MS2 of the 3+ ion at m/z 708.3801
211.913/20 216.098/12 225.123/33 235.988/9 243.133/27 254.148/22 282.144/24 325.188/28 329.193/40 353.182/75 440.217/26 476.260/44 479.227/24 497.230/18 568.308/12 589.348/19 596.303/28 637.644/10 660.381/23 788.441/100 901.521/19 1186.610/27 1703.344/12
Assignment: (pyro)-QLGASGVLEVGNNIQAIFGPR (confidence 99%)
Chemical formula: C94H151N27O29
Theoretical neutral mass: 2122.1171 Da
Share of listed intensity explained: 88%
Protein: PTS system glucose-specific EIICBA component (ptsG, P20166)
Residues: 482-502
Species: Bacillus subtilis
Identified fragments: 216.098 int GAS, 225.123 b2, 243.133 int LE, 254.148 a3, 282.144 b3, 325.188 a4, 329.193 y3, 353.182 b4, 440.217 b5, 476.260 y4, 479.227 b6-18, 497.230 b6, 568.308 a7, 589.348 y5, 596.303 b7, 660.381 y6, 788.441 y7, 901.521 y8

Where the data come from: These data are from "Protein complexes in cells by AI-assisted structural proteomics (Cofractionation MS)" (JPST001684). Sample species: Bacillus subtilis subsp. subtilis str. 168. Recorded for this sample: strain: 168. The sample was digested using trypsin. Instrument for these spectra: Q Exactive.